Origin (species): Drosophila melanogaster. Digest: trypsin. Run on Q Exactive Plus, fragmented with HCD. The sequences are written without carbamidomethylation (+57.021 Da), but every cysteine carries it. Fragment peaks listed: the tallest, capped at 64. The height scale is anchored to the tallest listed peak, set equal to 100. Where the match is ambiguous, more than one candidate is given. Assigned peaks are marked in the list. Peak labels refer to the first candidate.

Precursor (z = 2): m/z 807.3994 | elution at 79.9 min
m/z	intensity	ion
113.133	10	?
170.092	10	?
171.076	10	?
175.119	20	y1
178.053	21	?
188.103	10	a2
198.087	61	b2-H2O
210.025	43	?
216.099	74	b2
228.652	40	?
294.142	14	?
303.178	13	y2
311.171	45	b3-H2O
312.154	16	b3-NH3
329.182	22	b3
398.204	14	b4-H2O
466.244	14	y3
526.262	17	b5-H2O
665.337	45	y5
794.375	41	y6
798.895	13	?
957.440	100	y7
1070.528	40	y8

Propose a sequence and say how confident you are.
QSLSQIYEAQYQR (confidence 99%)

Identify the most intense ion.
m/z 957.440 corresponds to y7, i.e. the last 7 residues (YEAQYQR), charge 1+.

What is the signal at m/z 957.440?
That peak, m/z 957.440, is y7: the last 7 residues (YEAQYQR), charge 1+.